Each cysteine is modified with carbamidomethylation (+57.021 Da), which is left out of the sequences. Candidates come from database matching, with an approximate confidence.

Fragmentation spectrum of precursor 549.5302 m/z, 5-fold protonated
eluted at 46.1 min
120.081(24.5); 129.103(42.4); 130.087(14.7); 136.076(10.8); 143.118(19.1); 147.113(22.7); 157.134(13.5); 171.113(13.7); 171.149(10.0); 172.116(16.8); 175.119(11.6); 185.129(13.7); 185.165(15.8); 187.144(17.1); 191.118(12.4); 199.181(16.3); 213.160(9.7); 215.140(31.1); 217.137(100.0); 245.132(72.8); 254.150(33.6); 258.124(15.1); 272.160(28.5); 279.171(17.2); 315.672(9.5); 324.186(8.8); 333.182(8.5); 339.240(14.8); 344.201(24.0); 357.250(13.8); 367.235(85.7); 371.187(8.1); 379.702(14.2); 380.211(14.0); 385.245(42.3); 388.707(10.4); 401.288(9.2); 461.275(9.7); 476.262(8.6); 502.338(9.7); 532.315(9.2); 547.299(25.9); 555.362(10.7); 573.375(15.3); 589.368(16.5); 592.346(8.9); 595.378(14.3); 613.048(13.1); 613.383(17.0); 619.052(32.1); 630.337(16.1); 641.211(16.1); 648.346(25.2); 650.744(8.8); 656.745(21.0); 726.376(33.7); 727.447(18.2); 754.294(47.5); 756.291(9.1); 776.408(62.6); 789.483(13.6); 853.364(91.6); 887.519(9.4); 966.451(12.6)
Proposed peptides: {"AFRTATQLAVNKIKEIAVTVKKADK": "fairly confident"}
Elemental formula: C123H215N35O35
Calculated monoisotopic mass: 2742.6120 Da
Explained intensity: 36%
Bonds covered: 11 of 24
Protein: T-complex protein 1 subunit eta (CCT7, Q99832)
Location: 124-148
Species: Homo sapiens
Precursor neutral mass: 2742.615 Da
Annotation:
| m/z | ion |
|---|---|
| 147.113 | y1+ |
| 333.182 | y3+ |
| 461.275 | y4+ |
| 589.368 | y5+ |
| 789.483 | y7+ |
| 595.378 | y16+++ |
| 619.052 | y17+++ |
| 656.745 | y18+++ |
| 476.262 | b4+ |
| 547.299 | b5+ |
| 648.346 | b6+ |
| 776.408 | b7+ |
| 388.707 | b7++ |
| 129.103 | y1-H2O+ |
| 130.087 | y1-NH3+ |
| 630.337 | b6-H2O+ |
| 315.672 | b6-H2O++ |
| 379.702 | b7-H2O++ |
| 191.118 | a2+ |
| 254.150 | int. AVT-H2O |
| 272.160 | int. AVT |
| 385.245 | int. IAVT |
| 120.081 | Imm-F |

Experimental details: This sample is of Homo sapiens origin. The protease here was trypsin. Peptides were fragmented with HCD.